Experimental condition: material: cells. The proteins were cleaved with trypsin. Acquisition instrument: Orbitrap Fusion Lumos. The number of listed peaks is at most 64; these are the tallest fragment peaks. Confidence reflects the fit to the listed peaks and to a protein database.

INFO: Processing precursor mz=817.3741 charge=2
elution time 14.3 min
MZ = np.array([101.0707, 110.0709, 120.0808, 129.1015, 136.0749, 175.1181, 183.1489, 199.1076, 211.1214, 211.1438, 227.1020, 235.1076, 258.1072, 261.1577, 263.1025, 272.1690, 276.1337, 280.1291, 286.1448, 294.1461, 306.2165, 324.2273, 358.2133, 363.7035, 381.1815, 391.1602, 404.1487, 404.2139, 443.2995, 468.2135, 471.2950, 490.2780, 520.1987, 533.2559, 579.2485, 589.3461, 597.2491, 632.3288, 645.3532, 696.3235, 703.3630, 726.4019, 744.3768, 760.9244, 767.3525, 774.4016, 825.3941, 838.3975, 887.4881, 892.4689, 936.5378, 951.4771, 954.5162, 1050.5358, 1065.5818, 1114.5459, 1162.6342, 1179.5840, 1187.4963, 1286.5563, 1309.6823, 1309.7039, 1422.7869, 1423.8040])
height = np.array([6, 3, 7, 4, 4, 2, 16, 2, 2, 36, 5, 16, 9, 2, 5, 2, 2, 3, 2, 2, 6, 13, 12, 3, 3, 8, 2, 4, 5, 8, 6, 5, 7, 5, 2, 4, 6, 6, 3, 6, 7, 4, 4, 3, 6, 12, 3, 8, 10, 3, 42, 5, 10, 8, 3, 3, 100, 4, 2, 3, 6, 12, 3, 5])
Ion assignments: {"imm. Q": 101.07, "imm. F": 120.08, "y1-H2O": 129.10, "imm. Y": 136.07, "a2": 235.11, "b2": 263.10, "y2": 294.15, "y3": 381.18, "b3": 391.16, "y4-CH4SO": 404.21, "y4": 468.21, "b4": 520.20, "y5-CH4SO": 533.26, "y5-H2O": 579.25, "y5": 597.25, "y6": 696.32, "y7-CH4SO": 703.36, "y7": 767.35, "y8-CH4SO": 774.40, "y8": 838.40, "y9-CH4SO": 887.49, "y9": 951.48, "y10": 1114.55, "y11-CH4SO": 1179.58}
Sequence: DFQEYLAAVESSM(+15.99)K 0.99
PTMs: oxidation on M13
Chemical formula: C71H108N16O26S
Theoretical neutral mass: 1632.7341 Da
Error: -0.3 ppm
Explained intensity: 29%
Backbone bonds with an ion: 11 of 13
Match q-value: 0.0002
Observed mass: 1632.734 Da
Residues the ladder does not order: D1-F2, M13-K14
Another precursor seems to contribute: LPLFPEPLHVFAPR, 2+, precursor 816.97. Ions: y1 175.12, b2 211.14, y2 272.17, b3 324.23, b4 471.30, y4 490.28, y5 589.35, y6 726.40, y8 936.54, y9 1065.58, y10 1162.63, y11 1309.70, y12 1422.79